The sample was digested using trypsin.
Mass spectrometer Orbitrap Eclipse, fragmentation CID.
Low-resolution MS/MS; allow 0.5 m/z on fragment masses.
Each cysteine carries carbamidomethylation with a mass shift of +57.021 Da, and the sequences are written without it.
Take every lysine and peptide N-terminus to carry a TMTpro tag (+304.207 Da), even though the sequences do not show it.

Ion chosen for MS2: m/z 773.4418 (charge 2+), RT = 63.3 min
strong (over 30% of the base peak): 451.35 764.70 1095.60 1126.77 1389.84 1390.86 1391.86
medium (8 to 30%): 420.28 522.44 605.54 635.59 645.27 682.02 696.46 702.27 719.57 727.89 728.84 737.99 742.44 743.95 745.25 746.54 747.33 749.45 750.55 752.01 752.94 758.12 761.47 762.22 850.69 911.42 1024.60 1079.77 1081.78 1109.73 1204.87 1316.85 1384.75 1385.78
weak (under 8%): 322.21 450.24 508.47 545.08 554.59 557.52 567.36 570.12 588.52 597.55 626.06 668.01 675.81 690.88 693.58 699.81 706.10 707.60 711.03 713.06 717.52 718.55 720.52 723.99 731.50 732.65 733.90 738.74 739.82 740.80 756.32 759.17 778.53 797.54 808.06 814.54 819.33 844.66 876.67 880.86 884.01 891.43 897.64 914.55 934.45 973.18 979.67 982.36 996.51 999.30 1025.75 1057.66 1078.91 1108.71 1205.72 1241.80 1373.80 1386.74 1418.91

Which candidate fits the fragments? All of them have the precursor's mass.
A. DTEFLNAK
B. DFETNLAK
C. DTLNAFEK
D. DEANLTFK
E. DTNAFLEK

Option: B; peptide: DFETNLAK. b and y ions with a match: 9 for A, 14 for B, 7 for C, 6 for D and 9 for E.

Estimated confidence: 0.99
Fragment annotation: [(420.28, "b1"), (451.35, "y1"), (522.44, "y2"), (567.36, "b2"), (635.59, "y3"), (696.46, "b3"), (731.50, "y4-18"), (749.45, "y4"), (764.70, "precursor-18^2"), (797.54, "b4"), (850.69, "y5"), (911.42, "b5"), (979.67, "y6"), (1024.60, "b6"), (1025.75, "b6 isotope"), (1095.60, "b7"), (1108.71, "y7-18"), (1109.73, "y7-17"), (1126.77, "y7")]